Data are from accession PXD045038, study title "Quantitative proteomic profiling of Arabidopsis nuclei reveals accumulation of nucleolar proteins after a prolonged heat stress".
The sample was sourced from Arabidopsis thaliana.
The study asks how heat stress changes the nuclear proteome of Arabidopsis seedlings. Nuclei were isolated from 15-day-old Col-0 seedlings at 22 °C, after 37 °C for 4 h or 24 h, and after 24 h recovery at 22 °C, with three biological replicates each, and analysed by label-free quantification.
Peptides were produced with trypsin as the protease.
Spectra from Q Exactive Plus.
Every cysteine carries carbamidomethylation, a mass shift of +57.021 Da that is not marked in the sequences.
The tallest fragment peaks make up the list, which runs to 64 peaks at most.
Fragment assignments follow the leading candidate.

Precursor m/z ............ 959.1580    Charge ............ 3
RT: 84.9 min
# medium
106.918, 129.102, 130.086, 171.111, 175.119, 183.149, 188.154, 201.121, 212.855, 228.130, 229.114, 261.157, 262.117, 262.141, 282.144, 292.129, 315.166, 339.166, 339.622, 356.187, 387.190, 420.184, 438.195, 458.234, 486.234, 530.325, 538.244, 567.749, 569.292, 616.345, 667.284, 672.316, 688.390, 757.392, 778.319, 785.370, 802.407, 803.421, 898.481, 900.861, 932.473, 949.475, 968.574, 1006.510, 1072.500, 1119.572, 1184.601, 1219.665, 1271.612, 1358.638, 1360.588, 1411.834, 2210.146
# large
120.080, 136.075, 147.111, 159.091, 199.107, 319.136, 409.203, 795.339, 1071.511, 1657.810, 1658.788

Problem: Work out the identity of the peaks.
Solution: 147.111: y(1), 262.141: y(2), 409.203: y(3), 538.244: y(4), 667.284: y(5), 795.339: y(6), 1071.511: y(8), 1184.601: y(9), 1271.612: y(10), 1358.638: y(11), 1657.810: y(14), 262.117: b(2), 319.136: b(3), 802.407: b(7), 949.475: b(8), 1119.572: b(10), 129.102: y(1)-H2O, 130.086: y(1)-NH3, 778.319: y(6)-NH3, 486.234: b(5)-NH3, 672.316: b(6)-NH3, 932.473: b(8)-NH3, 171.111: int. GL, 199.107: int. PT, 201.121: int. SL, 261.157: int. LF, 292.129: int. YQ, 356.187: int. NGLA, 120.080: F immonium, 136.075: Y immonium, 159.091: W immonium

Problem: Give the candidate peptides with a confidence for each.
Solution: FNGLAWLFLGVPTTSSLLYQEEFDK
ID confidence: almost certain, 99%

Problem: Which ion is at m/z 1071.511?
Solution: m/z 1071.511 is y(8): the last 8 residues (LYQEEFDK), charge 1+.

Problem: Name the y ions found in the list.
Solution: y1, y2, y3, y4, y5, y6, y8, y9, y10, y11 and y14.

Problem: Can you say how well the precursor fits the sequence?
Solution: The deviation from the calculated m/z of 959.1566 is +1.5 ppm.

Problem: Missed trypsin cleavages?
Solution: None were missed.